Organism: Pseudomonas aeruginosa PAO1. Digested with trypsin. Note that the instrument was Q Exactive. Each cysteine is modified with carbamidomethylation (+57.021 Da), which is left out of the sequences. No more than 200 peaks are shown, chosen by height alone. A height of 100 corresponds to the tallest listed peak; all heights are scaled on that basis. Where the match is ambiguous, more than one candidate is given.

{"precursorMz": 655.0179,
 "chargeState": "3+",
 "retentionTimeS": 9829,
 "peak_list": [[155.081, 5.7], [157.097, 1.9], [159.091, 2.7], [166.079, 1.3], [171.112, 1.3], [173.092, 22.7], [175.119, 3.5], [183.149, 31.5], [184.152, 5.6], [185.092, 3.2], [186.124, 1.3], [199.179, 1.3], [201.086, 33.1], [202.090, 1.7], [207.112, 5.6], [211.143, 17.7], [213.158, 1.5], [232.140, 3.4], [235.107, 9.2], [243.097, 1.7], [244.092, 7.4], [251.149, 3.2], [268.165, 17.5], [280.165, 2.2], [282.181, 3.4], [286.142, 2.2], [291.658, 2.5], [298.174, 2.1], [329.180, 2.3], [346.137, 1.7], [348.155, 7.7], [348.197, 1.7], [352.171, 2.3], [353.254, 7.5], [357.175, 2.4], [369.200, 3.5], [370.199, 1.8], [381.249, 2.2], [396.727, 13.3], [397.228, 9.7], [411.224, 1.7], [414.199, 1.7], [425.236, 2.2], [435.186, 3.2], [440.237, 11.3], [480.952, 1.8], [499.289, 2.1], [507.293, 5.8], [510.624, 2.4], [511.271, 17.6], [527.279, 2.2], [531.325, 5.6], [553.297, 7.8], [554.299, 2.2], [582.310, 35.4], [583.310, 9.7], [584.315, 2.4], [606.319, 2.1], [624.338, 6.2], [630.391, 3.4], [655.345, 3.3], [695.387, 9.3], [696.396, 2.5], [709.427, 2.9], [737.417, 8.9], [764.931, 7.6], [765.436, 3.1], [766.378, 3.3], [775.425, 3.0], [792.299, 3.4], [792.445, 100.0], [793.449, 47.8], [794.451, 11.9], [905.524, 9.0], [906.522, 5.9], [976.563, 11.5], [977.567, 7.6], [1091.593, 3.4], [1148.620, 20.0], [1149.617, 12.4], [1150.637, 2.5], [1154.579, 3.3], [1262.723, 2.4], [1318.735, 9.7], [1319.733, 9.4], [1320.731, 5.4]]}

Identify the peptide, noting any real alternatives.
AEFSPLGLGDALPIAAAHGR - confident, 99%

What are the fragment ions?
157.097 = int SP-CO, 171.112 = int LG, 173.092 = a2, 175.119 = y1, 183.149 = int PL-CO, 184.152 = int PL-CO isotope, 185.092 = int SP, 201.086 = b2, 202.090 = b2 isotope, 207.112 = int FS-CO, 211.143 = int PL, 232.140 = y2, 235.107 = int FS, 244.092 = int GDA, 268.165 = int PLG, 280.165 = int SPL-H2O, 282.181 = int ALP, 286.142 = int LGD, 291.658 = y6++, 298.174 = int SPL, 348.155 = b3, 348.197 = y7++, 352.171 = y3-NH3, 357.175 = int LGDA, 369.200 = y3, 381.249 = int PLGL, 396.727 = y8++, 397.228 = y8++ isotope, 435.186 = b4, 440.237 = y4, 511.271 = y5, 553.297 = int PLGLGD, 554.299 = int PLGLGD isotope, 582.310 = y6, 583.310 = y6 isotope, 584.315 = y6 2nd isotope, 695.387 = y7, 696.396 = y7 isotope, 764.931 = y16++, 765.436 = y16++ isotope, 775.425 = y8-NH3, 792.445 = y8, 793.449 = y8 isotope, 794.451 = y8 2nd isotope, 905.524 = y9, 906.522 = y9 isotope, 976.563 = y10, 977.567 = y10 isotope, 1091.593 = y11, 1148.620 = y12, 1149.617 = y12 isotope, 1318.735 = y14, 1319.733 = y14 isotope, 1320.731 = y14 2nd isotope

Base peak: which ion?
That's y8 at m/z 792.445, in other words the last 8 residues (PIAAAHGR), charge 1+.

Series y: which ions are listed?
y1, y2, y3, y4, y5, y6, y7, y8, y9, y10, y11, y12, y14 and y16.